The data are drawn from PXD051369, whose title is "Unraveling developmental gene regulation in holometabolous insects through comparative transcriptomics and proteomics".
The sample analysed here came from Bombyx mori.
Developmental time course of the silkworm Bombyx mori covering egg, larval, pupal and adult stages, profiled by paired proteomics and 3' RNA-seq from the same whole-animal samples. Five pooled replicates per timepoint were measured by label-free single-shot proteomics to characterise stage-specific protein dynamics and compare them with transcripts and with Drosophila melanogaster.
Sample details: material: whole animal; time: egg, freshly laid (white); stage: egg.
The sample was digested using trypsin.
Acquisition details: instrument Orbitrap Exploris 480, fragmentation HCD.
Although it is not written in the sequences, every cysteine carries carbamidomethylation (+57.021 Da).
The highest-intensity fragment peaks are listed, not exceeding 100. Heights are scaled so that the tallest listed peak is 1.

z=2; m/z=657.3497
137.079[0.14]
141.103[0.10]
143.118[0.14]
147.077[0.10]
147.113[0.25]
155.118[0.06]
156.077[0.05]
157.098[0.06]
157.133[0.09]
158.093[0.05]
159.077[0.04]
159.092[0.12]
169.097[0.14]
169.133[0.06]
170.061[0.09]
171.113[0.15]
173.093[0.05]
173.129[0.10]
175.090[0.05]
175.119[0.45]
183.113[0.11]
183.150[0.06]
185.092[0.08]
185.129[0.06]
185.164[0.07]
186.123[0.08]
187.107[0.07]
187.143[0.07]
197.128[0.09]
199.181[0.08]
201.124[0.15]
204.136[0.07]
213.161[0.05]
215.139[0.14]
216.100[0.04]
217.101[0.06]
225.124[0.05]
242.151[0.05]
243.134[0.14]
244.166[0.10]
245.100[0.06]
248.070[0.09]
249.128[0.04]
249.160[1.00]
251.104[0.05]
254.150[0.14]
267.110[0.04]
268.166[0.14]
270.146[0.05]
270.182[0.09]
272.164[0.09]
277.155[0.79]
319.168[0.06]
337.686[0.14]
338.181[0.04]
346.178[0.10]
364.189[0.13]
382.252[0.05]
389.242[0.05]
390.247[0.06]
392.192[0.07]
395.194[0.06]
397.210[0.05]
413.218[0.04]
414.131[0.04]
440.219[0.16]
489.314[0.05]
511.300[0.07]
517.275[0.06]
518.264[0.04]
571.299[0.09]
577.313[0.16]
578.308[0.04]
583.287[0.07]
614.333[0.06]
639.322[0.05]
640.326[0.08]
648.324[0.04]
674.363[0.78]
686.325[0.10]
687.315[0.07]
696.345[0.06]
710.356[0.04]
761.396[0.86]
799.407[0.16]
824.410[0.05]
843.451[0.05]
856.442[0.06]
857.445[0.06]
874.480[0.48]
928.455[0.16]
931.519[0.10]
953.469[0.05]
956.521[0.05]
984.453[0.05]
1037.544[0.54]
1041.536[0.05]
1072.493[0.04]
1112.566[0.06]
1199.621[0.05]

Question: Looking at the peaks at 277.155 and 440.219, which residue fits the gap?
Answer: They sit 163.064 apart, and that matches tyrosine (Y) (residue mass 163.063).

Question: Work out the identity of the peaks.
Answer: 175.119 (y1 +R), 577.313 (y5), 674.363 (y6 +P), 337.686 (y6(2+)), 761.396 (y7 +S), 874.480 (y8 +L), 1037.544 (y9 +Y), 277.155 (b2 +YL), 440.219 (b3 +Y), 158.093 (y1-17), 392.192 (y3-17), 857.445 (y8-17), 249.160 (a2), 141.103 (int. PA-28), 157.098 (int. SP-28), 169.097 (int. PA), 173.129 (int. LS-28), 183.113 (int. LS-18), 185.092 (int. SP), 201.124 (int. LS), 346.178 (int. YLS-18), 364.189 (int. YLS)

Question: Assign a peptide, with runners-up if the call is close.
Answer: YLYLSPPAYAR
Confidence: 0.99
Runners-up: -